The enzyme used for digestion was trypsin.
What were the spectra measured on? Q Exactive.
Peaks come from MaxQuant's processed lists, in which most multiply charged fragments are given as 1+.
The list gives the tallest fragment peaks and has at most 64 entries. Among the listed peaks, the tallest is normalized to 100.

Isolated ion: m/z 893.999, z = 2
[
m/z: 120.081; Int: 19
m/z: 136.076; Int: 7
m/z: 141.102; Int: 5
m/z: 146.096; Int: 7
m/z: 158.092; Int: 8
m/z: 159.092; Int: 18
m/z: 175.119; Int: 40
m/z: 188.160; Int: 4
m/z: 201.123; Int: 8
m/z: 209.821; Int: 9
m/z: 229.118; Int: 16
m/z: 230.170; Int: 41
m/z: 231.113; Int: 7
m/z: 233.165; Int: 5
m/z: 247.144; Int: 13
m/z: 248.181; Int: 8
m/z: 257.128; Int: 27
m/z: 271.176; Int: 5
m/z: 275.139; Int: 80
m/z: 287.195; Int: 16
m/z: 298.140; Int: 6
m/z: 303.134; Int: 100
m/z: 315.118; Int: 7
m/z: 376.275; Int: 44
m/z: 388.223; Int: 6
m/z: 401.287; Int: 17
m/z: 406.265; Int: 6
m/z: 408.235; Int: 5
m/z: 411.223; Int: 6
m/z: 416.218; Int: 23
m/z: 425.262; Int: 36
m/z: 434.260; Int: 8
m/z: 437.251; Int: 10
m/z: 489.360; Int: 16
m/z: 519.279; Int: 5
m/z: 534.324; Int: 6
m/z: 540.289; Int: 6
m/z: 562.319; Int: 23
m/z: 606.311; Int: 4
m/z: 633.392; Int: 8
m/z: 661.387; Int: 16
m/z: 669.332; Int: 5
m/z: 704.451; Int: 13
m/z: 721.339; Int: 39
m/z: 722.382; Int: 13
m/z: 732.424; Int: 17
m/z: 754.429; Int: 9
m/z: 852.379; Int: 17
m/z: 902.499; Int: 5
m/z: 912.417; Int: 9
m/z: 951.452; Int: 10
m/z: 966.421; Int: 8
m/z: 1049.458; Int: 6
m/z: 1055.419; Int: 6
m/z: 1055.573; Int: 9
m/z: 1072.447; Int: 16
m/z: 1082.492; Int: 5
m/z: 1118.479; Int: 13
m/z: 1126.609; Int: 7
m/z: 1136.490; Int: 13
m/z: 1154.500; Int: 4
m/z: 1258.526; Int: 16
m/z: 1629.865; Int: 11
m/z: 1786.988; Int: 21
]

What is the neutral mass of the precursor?
1785.983 Da [(m/z − 1.00728) × 2].

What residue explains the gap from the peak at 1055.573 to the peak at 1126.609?
Delta = 71.036; match: alanine (A) (residue mass 71.037).

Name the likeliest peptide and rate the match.
(+229.16)-GFQVAPAELEDLLR
Match probability: 99%

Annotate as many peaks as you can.
immonium F = 120.081; y1-NH3 = 158.092; y1 = 175.119; cleaved tag = 230.170; y2-NH3 = 271.176; b1 = 287.195; internal PAE = 298.140; y3 = 401.287; a2 = 406.265; internal PAEL = 411.223; b2 = 434.260; y9-H2O²⁺ = 519.279; a3 = 534.324; b3 = 562.319; a4 = 633.392; b4 = 661.387; b5 = 732.424; y9 = 1055.573; y10 = 1126.609; precursor = 1786.988

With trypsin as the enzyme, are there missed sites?
None were missed.